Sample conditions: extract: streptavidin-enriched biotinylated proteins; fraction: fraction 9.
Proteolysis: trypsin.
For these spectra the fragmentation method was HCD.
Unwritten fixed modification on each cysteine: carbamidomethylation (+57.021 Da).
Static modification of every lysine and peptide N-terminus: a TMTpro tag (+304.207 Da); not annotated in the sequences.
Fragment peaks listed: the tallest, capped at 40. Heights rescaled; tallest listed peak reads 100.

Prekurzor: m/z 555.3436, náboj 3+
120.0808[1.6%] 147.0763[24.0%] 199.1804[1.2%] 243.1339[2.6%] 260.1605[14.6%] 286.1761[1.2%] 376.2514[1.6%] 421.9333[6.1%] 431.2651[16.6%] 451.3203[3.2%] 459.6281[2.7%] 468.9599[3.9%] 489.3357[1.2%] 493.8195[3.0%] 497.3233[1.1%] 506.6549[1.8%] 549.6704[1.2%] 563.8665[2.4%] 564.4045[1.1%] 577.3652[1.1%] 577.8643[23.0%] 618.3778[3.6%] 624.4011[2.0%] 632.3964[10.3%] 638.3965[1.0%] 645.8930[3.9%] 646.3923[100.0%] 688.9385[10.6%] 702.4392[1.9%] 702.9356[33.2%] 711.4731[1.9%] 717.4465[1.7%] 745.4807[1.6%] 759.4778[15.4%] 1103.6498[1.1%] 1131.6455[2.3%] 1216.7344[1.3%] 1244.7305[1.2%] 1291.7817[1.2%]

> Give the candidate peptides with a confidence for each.
#1 ALEVIRPAHILQ (confident)

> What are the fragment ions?
b9^2 646.3923; b10^2 702.9356; y1 147.0763; b8^2 577.8643; b11^2 759.4778; y2 260.1605; b3 618.3778; b6^2 493.8195; y2-NH3 243.1339; b4 717.4465; b1 376.2514; b2 489.3357; b9 1291.7817; p-NH3^3 549.6704

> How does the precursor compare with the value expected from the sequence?
The calculated m/z comes out at 555.3441, for an error of -1.0 ppm.

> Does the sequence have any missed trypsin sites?
None were missed.

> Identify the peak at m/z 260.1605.
Ion: y2. m/z: 260.1605. Corresponds to the last 2 residues (LQ), charge 1+.